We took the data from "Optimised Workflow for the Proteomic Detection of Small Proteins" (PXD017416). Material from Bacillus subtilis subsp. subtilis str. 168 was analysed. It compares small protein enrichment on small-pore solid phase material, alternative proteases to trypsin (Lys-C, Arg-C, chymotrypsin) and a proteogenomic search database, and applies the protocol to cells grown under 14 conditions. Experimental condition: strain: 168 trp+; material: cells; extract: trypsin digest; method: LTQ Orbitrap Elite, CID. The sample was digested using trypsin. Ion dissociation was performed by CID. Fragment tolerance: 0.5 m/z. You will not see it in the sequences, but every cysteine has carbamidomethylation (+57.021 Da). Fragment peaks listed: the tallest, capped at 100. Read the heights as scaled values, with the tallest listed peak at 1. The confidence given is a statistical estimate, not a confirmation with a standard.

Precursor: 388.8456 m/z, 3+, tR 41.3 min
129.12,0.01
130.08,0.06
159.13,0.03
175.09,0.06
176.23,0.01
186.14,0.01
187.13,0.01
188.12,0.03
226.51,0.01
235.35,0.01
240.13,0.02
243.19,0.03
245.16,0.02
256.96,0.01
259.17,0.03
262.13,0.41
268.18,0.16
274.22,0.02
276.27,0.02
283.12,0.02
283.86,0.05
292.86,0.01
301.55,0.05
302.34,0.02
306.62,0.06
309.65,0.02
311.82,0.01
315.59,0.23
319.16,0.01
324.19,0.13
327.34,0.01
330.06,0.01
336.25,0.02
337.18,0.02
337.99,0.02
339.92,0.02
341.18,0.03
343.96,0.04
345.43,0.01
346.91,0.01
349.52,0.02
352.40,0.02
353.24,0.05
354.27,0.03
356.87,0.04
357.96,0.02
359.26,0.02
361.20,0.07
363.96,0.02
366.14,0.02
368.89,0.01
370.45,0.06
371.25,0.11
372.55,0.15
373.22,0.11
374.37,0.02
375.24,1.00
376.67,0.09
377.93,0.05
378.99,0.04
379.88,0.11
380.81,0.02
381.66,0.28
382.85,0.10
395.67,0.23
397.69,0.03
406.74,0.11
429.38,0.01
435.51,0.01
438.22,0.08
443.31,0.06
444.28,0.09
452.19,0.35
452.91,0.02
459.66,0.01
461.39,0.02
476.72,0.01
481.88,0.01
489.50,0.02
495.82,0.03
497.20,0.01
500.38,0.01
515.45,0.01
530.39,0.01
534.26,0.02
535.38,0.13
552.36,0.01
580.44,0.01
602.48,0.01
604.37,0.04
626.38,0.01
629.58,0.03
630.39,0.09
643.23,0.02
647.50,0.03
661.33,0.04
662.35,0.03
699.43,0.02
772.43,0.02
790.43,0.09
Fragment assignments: W immonium (159.13); y2 (262.13); y4++ (268.18); b5++ (315.59); y3 (375.24); b6++ (395.67); b4 (444.28); b7++ (452.19); b8++ (495.82); y4 (535.38); b5 (630.39); b6 (790.43)
Top hit: DRGDWCISR (confident, 99%)
Modifications: only the fixed ones; Chemical formula: C47H73N17O16S; Precursor mass error: +0.7 ppm; Share of listed intensity explained: 47%; Protein: Isoleucine--tRNA ligase (ileS, Q45477); Protein's organism: Bacillus subtilis; Neutral mass: 1163.515 Da; Order not shown by the fragments: D1-D4